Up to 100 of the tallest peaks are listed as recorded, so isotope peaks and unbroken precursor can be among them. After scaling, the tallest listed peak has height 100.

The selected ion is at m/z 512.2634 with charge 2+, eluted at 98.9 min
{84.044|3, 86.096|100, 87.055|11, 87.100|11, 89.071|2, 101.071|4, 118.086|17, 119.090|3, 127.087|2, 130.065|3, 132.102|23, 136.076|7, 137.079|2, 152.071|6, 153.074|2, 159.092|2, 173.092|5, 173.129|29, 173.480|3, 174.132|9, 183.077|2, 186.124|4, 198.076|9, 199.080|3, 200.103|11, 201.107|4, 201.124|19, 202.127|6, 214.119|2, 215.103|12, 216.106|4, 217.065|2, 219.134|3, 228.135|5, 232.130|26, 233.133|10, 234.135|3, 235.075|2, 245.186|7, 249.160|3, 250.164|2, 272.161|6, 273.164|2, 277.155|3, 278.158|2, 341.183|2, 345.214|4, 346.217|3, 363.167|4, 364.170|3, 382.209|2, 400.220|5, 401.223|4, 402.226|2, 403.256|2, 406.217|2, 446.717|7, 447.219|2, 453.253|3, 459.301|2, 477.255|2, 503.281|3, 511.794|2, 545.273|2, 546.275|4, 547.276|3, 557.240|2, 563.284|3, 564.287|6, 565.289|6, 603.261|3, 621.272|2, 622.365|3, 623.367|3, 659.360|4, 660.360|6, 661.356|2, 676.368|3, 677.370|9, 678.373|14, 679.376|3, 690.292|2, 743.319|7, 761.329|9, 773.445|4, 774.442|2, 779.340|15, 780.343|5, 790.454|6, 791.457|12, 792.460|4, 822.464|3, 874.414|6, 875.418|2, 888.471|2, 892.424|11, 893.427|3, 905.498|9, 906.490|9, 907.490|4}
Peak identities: y1 +L = 132.102, y2 +I = 245.186, y4 +SA = 403.256, y6 +SW = 676.368, b2 +SL = 201.124, b5 +M[Oxidation]SW = 621.272, b7 +SA = 779.340, b8 +I = 892.424, b5-H2O = 603.261, b6-H2O = 690.292, b7-H2O = 761.329, b8-H2O = 874.414, a2 = 173.129, M[Oxidation]S-H2O internal = 217.065, M[Oxidation]S internal = 235.075, immonium L/I = 86.096, immonium W = 159.092, immonium L/I+i = 87.100, a2+i = 174.132, b2+i = 202.127, b7+i = 780.343, b8-H2O+i = 875.418, b8+i = 893.427
Call: SLM[Oxidation]SWSAIL
Match confidence: high, 99%
Mods: oxidation on M3
Calculated mass: 1022.5107 Da
Precursor mass error: +1.5 ppm
Share of listed intensity explained: 42%
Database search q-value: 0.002
Source protein: Interferon alpha-inducible protein 6 (IFI6, P09912)
Precursor neutral mass: 1022.512 Da
Probable second peptide in the scan: SLAQYLINV, 2+, precursor 510.79. Ions: y1 = 118.086, y2 = 232.130, b3 = 272.161, y3 = 345.214, b4 = 400.220, b5 = 563.284

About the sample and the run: The sample originates from Homo sapiens. Conditions of this sample: run type: fraction series; strain: SK-N-MC expressing HLA-A*02:01; material: cells; health: Ewing sarcoma; treatment: interferon gamma; dose: 100 IU/mL; time: 24 h; extract: HLA class I peptides (bb7.2 immunoprecipitation); fraction: 4. There was no protease digestion in this experiment. MS2 spectra: HCD, acquired on Orbitrap Fusion.